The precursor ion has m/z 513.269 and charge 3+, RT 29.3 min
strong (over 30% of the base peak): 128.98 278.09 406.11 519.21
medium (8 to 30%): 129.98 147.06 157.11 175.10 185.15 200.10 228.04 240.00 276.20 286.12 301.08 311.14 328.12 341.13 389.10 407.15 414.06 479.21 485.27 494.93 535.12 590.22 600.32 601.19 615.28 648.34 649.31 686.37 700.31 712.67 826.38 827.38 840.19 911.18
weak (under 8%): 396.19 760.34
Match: LKFQDEEIEKMK (prob. 99%)
Formula: C68H112N16O22S
Calculated mass: 1536.7858 Da
Intensity explained: 44%
Bond coverage: 7 of 11
Measured neutral mass: 1536.785 Da
Residues the ladder does not order: K2-Q4, D5-E7
Peak annotations:
147.06	y1
278.09	y2
406.11	y3
535.12	y4
648.34	y5
341.13	y8^3+
712.67	y11^2+
128.98	y1-H2O
760.34	y6-NH3
615.28	b5-NH3
389.10	b3 or y6^2+
407.15	y3 iso1

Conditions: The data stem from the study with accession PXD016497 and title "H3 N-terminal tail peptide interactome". Taxon: Xenopus laevis. Experimental condition: material: egg extract; extract: biotinylated H3.3 N-terminal tail peptide pull-down, streptavidin beads. Proteolytic enzyme: trypsin. Fragment spectra were generated by HCD and measured on Orbitrap Fusion. MS2 resolution: low (0.5 m/z tolerance).